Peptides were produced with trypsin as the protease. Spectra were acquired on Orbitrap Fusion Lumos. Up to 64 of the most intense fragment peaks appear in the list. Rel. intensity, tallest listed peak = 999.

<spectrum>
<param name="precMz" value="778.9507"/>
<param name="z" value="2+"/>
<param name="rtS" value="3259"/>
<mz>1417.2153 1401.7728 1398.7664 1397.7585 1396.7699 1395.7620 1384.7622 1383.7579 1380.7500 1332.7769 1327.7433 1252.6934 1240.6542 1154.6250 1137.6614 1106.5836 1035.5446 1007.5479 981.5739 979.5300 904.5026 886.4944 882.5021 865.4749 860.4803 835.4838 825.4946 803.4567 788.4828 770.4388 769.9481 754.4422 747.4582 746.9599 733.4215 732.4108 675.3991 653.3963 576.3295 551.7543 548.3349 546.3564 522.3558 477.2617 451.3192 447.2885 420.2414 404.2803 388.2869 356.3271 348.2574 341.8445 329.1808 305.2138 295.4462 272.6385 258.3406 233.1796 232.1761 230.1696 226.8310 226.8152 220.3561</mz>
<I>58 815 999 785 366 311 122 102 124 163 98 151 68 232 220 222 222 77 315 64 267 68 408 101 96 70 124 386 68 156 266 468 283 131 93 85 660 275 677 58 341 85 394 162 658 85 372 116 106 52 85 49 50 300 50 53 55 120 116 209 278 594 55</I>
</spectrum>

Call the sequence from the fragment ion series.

A precursor at m/z 778.9507 with charge 2+ means a neutral mass of 1555.887 Da.

y ladder (C-terminus first), start = water + proton (19.018):
y1 451.3192: +432.3014 = K(+304.21)
y2 522.3558: +71.0366 = A
y3 653.3963: +131.0405 = M
y4 754.4422: +101.0459 = T
y5 882.5021: +128.0599 = Q
y6 981.5739: +99.0718 = V
y? 1137.6614: +156.0875 = possibly R, or G + V (order not shown)
What remains between the final y ion and the whole peptide (MH+)? 419.23 = D with the terminal +304.21

b-ion series, N-terminus onward, starting at 1.007 (a proton):
b1 420.2414: +419.2341 = D with the terminal +304.21
b2 477.2617: +57.0203 = G
b3 576.3295: +99.0678 = V
b4 675.3991: +99.0696 = V
b5 803.4567: +128.0576 = Q
b6 904.5026: +101.0459 = T
b7 1035.5446: +131.0420 = M
b8 1106.5836: +71.0390 = A
Between the last b ion and the whole peptide (MH+ - H2O): 432.30 = K(+304.21)

(+304.21)-DGVVQTMAK(+304.21) matches; calculated mass 1555.889 Da.

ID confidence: 0.99
Interpreted peaks: {"y1": 451.3192, "y2": 522.3558, "y3": 653.3963, "y4": 754.4422, "y5": 882.5021, "y6": 981.5739, "y8": 1137.6614, "b1": 420.2414, "b2": 477.2617, "b3": 576.3295, "b4": 675.3991, "b5": 803.4567, "b6": 904.5026, "b7": 1035.5446, "b8": 1106.5836, "y5-NH3": 865.4749, "b6-H2O": 886.4944, "a3": 548.3349, "a7": 1007.5479, "precursor-H2O 2+": 769.9481, "precursor-NH3 2+": 770.4388, "internal VQT": 329.1808, "cleaved tag": 305.2138}